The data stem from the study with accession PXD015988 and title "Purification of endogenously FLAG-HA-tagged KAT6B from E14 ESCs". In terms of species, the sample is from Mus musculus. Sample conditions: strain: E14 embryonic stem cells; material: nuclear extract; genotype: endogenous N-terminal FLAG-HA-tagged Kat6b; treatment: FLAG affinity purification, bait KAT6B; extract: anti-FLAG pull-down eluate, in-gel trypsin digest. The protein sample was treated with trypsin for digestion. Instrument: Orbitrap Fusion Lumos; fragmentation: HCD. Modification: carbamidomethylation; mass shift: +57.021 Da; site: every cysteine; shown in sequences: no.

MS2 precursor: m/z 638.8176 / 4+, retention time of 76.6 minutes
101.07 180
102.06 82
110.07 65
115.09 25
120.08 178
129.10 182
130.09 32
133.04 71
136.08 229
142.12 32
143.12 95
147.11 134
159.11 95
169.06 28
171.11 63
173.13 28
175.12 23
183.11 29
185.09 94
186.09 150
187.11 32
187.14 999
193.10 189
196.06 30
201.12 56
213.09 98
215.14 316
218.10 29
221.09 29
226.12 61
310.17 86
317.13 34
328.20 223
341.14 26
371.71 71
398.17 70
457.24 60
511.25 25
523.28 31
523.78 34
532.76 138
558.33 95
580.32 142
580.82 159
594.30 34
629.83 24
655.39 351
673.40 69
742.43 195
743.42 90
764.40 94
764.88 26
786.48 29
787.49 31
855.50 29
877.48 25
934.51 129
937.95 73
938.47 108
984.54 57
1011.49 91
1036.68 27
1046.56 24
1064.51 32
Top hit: TIANMFGSCEKETVELSPTGRPK, 0.90
Mods: only the fixed ones
Chemical formula: C108H178N30O37S2
Calculated mass: 2551.2411 Da
Precursor mass error: +0.1 ppm
Bond coverage: 9 of 22
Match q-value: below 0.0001
Source protein: Lymphocyte-specific helicase (Hells, Q60848)
Neutral mass: 2551.241 Da
Assigned peaks:
187.14  a2
655.39  y6
215.14  b2
328.20  y6++
742.43  y7
129.10  y1-H2O
120.08  imm F
186.09  int(AN)
147.11  y1
558.33  y5
185.09  int(SP)
1011.49  y18++
102.06  imm E
937.95  y17++
371.71  y7++
133.04  imm C(cam)
984.54  y9
201.12  int(TV)
317.13  int(ANM)
130.09  y1-NH3
855.50  y8
183.11  int(TV-H2O)
173.13  int(TV-CO)